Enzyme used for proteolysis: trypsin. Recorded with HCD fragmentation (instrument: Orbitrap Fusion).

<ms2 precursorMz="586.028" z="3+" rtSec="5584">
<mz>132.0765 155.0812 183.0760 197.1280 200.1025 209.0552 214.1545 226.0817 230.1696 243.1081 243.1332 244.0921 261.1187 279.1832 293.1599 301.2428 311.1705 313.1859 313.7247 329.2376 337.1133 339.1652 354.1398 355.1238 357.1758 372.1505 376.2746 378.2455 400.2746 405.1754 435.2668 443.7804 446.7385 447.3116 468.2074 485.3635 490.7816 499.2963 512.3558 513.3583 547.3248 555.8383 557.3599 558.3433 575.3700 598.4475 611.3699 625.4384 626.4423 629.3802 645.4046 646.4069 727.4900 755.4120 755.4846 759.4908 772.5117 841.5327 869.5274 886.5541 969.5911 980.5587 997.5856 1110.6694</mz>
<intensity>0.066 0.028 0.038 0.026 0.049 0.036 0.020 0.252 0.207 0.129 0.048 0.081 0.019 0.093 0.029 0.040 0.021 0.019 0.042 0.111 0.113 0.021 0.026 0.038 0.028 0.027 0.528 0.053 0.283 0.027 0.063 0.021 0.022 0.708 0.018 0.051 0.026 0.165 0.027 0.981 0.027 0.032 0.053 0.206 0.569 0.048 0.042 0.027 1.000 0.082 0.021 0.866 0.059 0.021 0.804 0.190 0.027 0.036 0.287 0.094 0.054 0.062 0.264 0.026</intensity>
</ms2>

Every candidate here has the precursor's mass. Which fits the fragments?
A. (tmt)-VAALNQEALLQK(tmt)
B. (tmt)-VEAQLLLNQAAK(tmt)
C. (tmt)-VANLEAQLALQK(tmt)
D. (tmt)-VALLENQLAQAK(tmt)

(tmt)-VALLENQLAQAK(tmt), labeled D. Number of matched b and y ions: 3 for A, 5 for B, 3 for C and 13 for D.

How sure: 0.99
Marked peaks: 200.1025 internal AQ, 226.0817 internal EN-H2O, 230.1696 whole tag, 243.1081 internal NQ, 243.1332 internal LE, 244.0921 internal EN, 301.2428 a1, 313.1859 internal QLA, 329.2376 b1, 339.1652 internal LEN-H2O, 354.1398 internal ENQ-H2O, 357.1758 internal LEN, 372.1505 internal ENQ, 376.2746 y1, 400.2746 b2, 447.3116 y2, 485.3635 a3, 513.3583 b3, 557.3599 y3-H2O, 558.3433 y3-NH3, 575.3700 y3, 598.4475 a4, 626.4423 b4, 629.3802 y4-NH3, 646.4069 y4, 727.4900 a5, 755.4846 b5, 759.4908 y5, 841.5327 a6, 869.5274 b6, 969.5911 a7, 980.5587 b7-NH3, 997.5856 b7, 1110.6694 b8